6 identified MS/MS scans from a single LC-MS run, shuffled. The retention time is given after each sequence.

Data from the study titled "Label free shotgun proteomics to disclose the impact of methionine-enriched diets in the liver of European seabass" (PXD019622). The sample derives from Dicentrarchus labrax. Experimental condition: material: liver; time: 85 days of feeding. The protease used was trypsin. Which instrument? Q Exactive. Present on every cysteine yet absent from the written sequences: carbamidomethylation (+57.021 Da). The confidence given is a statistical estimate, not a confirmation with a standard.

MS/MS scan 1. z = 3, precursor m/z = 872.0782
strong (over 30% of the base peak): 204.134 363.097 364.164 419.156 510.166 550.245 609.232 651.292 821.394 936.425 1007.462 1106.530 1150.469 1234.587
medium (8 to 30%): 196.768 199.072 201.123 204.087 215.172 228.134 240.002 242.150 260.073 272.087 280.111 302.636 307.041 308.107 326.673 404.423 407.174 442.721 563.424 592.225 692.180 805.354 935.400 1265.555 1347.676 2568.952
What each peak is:
204.134 y2
364.164 y3
550.245 y4
651.292 y5
821.394 y7
936.425 y8
1007.462 y9
1106.530 y10
1234.587 y12
1347.676 y13
363.097 b3
510.166 b4
609.232 b5
805.354 b7-H2O
1150.469 b10-H2O
201.123 int VT
228.134 int GAV
242.150 int LGA
280.111 int CF-CO
308.107 int CF
407.174 int CFV
Candidates, best first:
1. SDCFVTLEDTVLGAVADGLTWCGK, probability 0.99
Elution time: 152.5 minutes

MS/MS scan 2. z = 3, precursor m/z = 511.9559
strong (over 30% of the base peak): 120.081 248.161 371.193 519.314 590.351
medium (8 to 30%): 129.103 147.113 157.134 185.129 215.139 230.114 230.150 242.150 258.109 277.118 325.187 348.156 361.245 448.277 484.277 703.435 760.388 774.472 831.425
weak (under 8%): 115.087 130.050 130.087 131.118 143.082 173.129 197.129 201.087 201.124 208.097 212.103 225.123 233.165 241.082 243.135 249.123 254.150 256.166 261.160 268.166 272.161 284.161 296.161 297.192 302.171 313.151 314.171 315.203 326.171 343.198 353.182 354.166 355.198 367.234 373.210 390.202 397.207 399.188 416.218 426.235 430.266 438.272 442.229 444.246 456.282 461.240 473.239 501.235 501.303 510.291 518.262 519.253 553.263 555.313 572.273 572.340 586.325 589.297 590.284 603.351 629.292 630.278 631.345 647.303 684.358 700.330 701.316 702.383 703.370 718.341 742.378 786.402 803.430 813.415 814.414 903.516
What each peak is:
147.113 y1
248.161 y2
361.245 y3
448.277 y4
519.314 y5
590.351 y6
703.435 y7
774.472 y8
903.516 y9
242.150 b2
371.193 b3
484.277 b4
631.345 b5
760.388 b6
831.425 b7
129.103 y1-H2O
130.087 y1-NH3
230.150 y2-H2O
430.266 y4-H2O
501.303 y5-H2O
572.340 y6-H2O
225.123 b2-NH3
353.182 b3-H2O
354.166 b3-NH3
742.378 b6-H2O
813.415 b7-H2O
343.198 a3
456.282 a4
603.351 a5
803.430 a7
115.087 int AA-CO
143.082 int AA
157.134 int AI-CO
173.129 int SI-CO
185.129 int AI
197.129 int IT-H2O
201.087 int EA
201.124 int SI
212.103 int AAS-H2O
215.139 int IT
230.114 int AAS
233.165 int IF-CO
243.135 int EI
249.123 int FE-CO
254.150 int ASI-H2O
256.166 int AIA
258.109 int QE
261.160 int IF
272.161 int ASI
277.118 int FE
284.161 int SIT-H2O
296.161 int EAI-H2O
302.171 int SIT
314.171 int EAI
348.156 int FEA
373.210 int ASIT
390.202 int EIF
461.240 int IFEA
518.262 int QEIF
120.081 immonium F
Candidates, best first:
1. LQEIFEAIAASITK, probability 0.99
Elution time: 144.1 minutes

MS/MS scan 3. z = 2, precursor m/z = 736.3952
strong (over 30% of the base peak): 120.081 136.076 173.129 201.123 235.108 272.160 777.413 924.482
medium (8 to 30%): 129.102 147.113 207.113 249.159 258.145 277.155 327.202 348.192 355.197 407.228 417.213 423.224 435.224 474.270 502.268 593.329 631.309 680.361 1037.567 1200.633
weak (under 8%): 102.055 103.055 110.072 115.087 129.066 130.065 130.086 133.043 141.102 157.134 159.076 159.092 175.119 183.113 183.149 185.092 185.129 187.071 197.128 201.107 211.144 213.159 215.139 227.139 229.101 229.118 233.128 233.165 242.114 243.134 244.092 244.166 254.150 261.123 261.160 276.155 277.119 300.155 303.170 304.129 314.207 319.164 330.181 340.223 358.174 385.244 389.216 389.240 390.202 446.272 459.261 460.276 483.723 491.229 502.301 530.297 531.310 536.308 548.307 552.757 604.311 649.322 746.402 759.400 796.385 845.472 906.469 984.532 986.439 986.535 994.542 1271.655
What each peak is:
147.113 y1
276.155 y2
423.224 y3
536.308 y4
593.329 y5
680.361 y6
777.413 y7
924.482 y8
1037.567 y9
1200.633 y10
1271.655 y11
201.123 b2
272.160 b3
435.224 b4
548.307 b5
129.102 y1-H2O
130.086 y1-NH3
258.145 y2-H2O
759.400 y7-H2O
906.469 y8-H2O
183.113 b2-H2O
254.150 b3-H2O
417.213 b4-H2O
530.297 b5-H2O
173.129 a2
244.166 a3
407.228 a4
157.134 int IA-CO
185.092 int PS
185.129 int IA
207.113 int AY-CO
233.165 int LF-CO
235.108 int AY
242.114 int PSG
249.159 int YL-CO
261.160 int LF
277.119 int FE
277.155 int YL
348.192 int IAY
355.197 int PSGL
390.202 int LFE
502.268 int PSGLF
631.309 int PSGLFE
102.055 immonium E
120.081 immonium F
136.076 immonium Y
Candidates, best first:
1. SIAYLFPSGLFEK, probability 0.99
Probably mixed in: LGVENCYFPMFVSQAALEK [z=3] - y3 389.240, y4 460.276, y5 531.310, y7 746.402, y8 845.472
Elution time: 138.1 minutes

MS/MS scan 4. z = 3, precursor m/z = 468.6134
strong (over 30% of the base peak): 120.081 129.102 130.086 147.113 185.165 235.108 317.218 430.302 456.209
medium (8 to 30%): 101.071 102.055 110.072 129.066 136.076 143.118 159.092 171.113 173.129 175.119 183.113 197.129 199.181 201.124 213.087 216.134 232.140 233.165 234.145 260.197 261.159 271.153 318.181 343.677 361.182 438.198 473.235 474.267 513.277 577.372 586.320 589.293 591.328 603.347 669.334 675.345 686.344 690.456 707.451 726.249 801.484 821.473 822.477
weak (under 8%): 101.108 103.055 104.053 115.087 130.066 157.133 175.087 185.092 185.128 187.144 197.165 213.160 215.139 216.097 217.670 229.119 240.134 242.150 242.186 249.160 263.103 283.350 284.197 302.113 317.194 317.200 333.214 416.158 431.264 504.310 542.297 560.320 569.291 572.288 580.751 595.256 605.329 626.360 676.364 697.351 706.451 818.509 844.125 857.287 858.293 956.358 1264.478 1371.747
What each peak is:
147.113 y1
260.197 y2
317.218 y3
430.302 y4
577.372 y5
690.456 y6
818.509 y7
473.235 b4
586.320 b5
129.102 y1-H2O
130.086 y1-NH3
242.186 y2-H2O
801.484 y7-NH3
240.134 b2-H2O
456.209 b4-NH3
569.291 b5-NH3
697.351 b6-NH3
101.108 a1
284.197 int LGL
318.181 int FLG
431.264 int LFLG
101.071 immonium Q
102.055 immonium E
120.081 immonium F
Candidates, best first:
1. KETNLQLFLGLK, probability 0.99
Elution time: 94.9 minutes

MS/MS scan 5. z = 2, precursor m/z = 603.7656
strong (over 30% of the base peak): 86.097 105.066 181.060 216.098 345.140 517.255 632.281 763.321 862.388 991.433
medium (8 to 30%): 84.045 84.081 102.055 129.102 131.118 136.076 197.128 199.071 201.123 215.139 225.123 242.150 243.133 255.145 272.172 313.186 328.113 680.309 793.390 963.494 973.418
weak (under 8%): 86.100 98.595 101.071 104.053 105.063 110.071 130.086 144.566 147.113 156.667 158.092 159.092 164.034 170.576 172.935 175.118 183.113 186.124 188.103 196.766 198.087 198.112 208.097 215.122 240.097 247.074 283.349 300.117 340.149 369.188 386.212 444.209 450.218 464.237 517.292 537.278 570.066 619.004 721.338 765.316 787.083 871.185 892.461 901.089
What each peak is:
175.118 y1
272.172 y2
386.212 y3
517.255 y4
632.281 y5
763.321 y6
862.388 y7
991.433 y8
216.098 b2
345.140 b3
444.209 b4
158.092 y1-NH3
255.145 y2-NH3
369.188 y3-NH3
973.418 y8-H2O
198.087 b2-H2O
199.071 b2-NH3
328.113 b3-NH3
188.103 a2
247.074 int MD
84.045 immonium E-H2O
101.071 immonium Q
102.055 immonium E
104.053 immonium M
Candidates, best first:
1. SQEVMDMNPR, probability 0.99
Elution time: 38.0 minutes

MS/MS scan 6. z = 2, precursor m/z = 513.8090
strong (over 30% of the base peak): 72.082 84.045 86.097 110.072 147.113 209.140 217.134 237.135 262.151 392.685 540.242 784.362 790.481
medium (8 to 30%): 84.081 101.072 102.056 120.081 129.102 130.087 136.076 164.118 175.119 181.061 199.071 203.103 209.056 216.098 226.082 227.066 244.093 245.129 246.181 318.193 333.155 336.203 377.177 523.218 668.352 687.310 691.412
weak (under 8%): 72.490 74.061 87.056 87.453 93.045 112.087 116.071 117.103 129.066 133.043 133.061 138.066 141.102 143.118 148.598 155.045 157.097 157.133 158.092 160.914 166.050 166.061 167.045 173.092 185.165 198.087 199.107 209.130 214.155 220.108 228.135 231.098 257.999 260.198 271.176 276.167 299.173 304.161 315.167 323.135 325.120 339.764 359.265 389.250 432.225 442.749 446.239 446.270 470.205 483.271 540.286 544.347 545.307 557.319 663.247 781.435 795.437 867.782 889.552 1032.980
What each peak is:
147.113 y1
246.181 y2
359.265 y3
544.347 y5
691.412 y6
790.481 y7
889.552 y8
237.135 b2
336.203 b3
483.271 b4
668.352 b6
781.435 b7
129.102 y1-H2O
130.087 y1-NH3
318.193 b3-H2O
209.140 a2
299.173 int GQL
333.155 int FGQ
432.225 int VFGQ
446.239 int FGQL
72.082 immonium V
84.045 immonium Q-NH3
84.081 immonium K-NH3
86.097 immonium L/I
101.072 immonium Q
110.072 immonium H
120.081 immonium F
Candidates, best first:
1. HVVFGQLVK, probability 0.99
Elution time: 44.9 minutes